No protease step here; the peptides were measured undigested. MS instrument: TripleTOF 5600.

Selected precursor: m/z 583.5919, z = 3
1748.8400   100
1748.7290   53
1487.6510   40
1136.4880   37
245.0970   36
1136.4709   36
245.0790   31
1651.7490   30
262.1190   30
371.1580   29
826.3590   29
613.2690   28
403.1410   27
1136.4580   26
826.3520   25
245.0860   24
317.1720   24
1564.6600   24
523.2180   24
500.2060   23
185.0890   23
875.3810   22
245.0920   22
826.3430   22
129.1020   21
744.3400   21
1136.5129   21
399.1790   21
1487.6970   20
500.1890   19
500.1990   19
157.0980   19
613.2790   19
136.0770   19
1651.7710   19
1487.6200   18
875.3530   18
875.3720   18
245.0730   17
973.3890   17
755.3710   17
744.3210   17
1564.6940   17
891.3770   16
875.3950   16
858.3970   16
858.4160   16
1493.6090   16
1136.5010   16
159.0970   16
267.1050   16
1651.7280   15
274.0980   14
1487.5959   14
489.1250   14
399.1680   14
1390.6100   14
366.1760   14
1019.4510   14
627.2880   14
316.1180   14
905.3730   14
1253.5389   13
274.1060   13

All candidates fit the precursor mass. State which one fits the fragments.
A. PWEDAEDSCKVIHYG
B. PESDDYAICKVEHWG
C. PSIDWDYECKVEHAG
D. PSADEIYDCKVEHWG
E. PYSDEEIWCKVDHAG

Candidate D, PSADEIYDCKVEHWG.

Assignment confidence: 99%
Assignments: 136.0770 -> imm(Y), 157.0980 -> a2+, 185.0890 -> b2+, 262.1190 -> y2+, 274.1060 -> internal SAD, 316.1180 -> internal ADE, 366.1760 -> internal VEH, 371.1580 -> b4+, 399.1790 -> y3+, 403.1410 -> internal SADE, 500.1990 -> b5+, 613.2790 -> b6+, 627.2880 -> y5+, 744.3210 -> b13++, 755.3710 -> y6+, 826.3590 -> y14++, 858.3970 -> y7+, 891.3770 -> b8+, 1136.4880 -> y9+, 1487.6510 -> b13+, 1493.6090 -> y12+, 1564.6600 -> y13+, 1651.7280 -> y14+